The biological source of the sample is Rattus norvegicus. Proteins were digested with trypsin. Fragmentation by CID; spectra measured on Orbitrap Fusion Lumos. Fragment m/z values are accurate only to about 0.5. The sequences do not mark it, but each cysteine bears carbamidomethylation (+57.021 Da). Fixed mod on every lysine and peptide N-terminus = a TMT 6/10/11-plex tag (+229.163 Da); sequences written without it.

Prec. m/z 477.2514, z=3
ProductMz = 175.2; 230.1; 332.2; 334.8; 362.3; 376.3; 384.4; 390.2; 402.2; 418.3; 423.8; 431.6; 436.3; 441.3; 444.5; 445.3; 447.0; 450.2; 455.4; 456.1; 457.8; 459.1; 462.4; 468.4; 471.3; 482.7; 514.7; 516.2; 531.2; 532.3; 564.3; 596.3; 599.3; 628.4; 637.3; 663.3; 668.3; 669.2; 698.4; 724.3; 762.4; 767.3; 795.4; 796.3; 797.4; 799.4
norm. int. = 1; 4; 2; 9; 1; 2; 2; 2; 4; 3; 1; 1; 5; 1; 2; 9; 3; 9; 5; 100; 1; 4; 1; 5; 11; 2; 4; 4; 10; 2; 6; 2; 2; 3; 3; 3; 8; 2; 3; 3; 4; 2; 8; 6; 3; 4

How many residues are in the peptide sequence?
It has 10 residues.

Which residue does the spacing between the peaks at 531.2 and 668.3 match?
That is a gap of 137.1, so it matches histidine (H) (residue mass 137.1).

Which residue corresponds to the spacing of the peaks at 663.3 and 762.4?
gap=99.1; residue=valine (V); residue mass=99.1

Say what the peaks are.
y3 = 402.2, y4 = 531.2, y5 = 668.3, y5^2 = 334.8, y6 = 767.3, y6^2 = 384.4, b2 = 445.3, b3 = 516.2, b4 = 663.3, b5 = 762.4, b6^2 = 450.2, b7^2 = 514.7, b8^2 = 564.3, b9^2 = 628.4, prec-18^3 = 471.3, y4 isotope = 532.3, y5 isotope = 669.2

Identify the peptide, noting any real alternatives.
TNAM(+15.99)VHEVQR 99%

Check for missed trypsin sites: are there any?
Missed cleavages: none.

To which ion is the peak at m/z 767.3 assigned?
Ion: y6. m/z: 767.3. Corresponds to the last 6 residues (VHEVQR), charge 1+.

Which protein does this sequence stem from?
Cytochrome P450 2C13, male-specific (Cyp2c13, P20814), residues 348 to 357.